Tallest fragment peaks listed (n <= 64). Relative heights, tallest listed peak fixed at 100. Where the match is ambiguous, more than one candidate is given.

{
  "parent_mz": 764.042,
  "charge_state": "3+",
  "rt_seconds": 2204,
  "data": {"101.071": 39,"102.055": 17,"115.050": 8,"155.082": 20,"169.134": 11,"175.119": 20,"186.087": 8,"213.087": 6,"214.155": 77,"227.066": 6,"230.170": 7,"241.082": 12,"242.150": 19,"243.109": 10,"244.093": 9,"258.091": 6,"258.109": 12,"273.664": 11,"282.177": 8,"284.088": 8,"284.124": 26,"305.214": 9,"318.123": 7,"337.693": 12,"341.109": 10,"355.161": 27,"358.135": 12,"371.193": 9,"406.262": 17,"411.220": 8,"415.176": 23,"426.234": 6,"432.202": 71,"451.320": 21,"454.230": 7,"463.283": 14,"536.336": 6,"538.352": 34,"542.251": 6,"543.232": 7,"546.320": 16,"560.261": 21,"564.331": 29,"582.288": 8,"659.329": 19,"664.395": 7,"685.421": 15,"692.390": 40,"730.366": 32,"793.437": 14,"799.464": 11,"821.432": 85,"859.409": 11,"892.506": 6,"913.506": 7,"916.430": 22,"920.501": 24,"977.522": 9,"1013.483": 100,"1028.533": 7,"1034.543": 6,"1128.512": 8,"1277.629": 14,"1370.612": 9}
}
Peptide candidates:
  (tmtpro)-TGTQEVGGQDPGEAVQPC(cam)R - 0.99
Mods: a TMTpro tag on the N-terminus and carbamidomethylation on C18
Calculated mass: 2289.0980 Da
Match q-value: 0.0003
Measured neutral mass: 2289.104 Da
Assigned peaks: immonium Q 101.07; immonium E 102.06; internal GG 115.05; internal PG 155.08; y1 175.12; internal GQ 186.09; internal DP 213.09; internal GGQ 243.11; internal QD 244.09; internal PC(cam) 258.09; internal QE 258.11; internal PGE 284.12; cleaved tag 305.21; y2-NH3 318.12; internal PGEA 355.16; internal GGQD 358.14; b1 406.26; y3-NH3 415.18; y3 432.20; internal PGEAV 454.23; b2 463.28; a3 536.34; y4-H2O 542.25; y4-NH3 543.23; b3-H2O 546.32; y4 560.26; b3 564.33; internal PGEAVQ 582.29; y5 659.33; a4 664.40; b4 692.39; y6 730.37; a5 793.44; b5 821.43; y7 859.41; a6 892.51; y8 916.43; b6 920.50; b7 977.52; y9 1013.48; b8 1034.54; y10 1128.51; b10 1277.63; y13 1370.61

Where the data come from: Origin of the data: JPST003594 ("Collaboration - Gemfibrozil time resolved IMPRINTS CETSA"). The material is from Homo sapiens. Conditions of this sample: strain: PC3; fraction: 18. Digestion was done with trypsin. These are HCD spectra acquired on Q Exactive.